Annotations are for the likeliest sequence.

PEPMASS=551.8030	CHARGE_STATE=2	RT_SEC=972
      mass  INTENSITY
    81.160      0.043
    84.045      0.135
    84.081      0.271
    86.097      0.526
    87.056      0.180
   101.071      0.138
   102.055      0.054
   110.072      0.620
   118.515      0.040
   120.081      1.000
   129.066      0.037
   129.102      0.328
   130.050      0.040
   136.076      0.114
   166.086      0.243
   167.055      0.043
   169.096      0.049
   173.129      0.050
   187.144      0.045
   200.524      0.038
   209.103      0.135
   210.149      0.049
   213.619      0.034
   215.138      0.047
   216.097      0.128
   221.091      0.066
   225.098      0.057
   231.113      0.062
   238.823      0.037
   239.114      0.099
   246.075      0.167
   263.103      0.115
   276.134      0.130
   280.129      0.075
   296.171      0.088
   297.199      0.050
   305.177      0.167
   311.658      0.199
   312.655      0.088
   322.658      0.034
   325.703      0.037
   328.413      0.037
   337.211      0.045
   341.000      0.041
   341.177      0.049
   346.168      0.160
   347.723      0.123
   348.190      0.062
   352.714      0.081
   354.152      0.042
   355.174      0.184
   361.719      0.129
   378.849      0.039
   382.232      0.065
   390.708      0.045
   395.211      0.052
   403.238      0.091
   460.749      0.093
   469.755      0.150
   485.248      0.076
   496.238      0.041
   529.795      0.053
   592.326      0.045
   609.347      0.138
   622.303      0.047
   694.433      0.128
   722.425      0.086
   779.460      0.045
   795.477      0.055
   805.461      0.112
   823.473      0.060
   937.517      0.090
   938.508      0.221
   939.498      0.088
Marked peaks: 86.097 = imm L/I, 87.056 = imm N, 110.072 = imm H, 120.081 = imm F, 166.086 = y(1), 187.144 = internal IT-CO, 215.138 = internal IT, 216.097 = internal TN, 239.114 = b(2), 263.103 = y(2)-NH3, 280.129 = y(2), 296.171 = b(5)-H2O++, 305.177 = b(5)++, 352.714 = b(6)-H2O++, 361.719 = b(6)++, 395.211 = b(3), 403.238 = b(7)-H2O++, 460.749 = b(8)-NH3++, 592.326 = b(5)-NH3, 609.347 = b(5), 694.433 = a(6), 722.425 = b(6), 795.477 = a(7), 805.461 = b(7)-H2O, 823.473 = b(7), 937.517 = b(8)
Peptide call: THRITITNF, probability 0.99
PTMs: none; Calculated mass: 1101.5931 Da; Precursor error: -1.5 ppm; Intensity explained: 52%; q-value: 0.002; Stretches of unproven order: T1-H2, I4-T5

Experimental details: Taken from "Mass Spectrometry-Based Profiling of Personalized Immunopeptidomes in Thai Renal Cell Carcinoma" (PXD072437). The sample was obtained from Homo sapiens. The sample: material: kidney tumour tissue; clinical group: renal cell carcinoma; extract: HLA class I immunopeptides (W6/32 immunoprecipitation); fraction: 3. Note that the peptides were measured with no protease digestion. Data acquired on Q Exactive HF.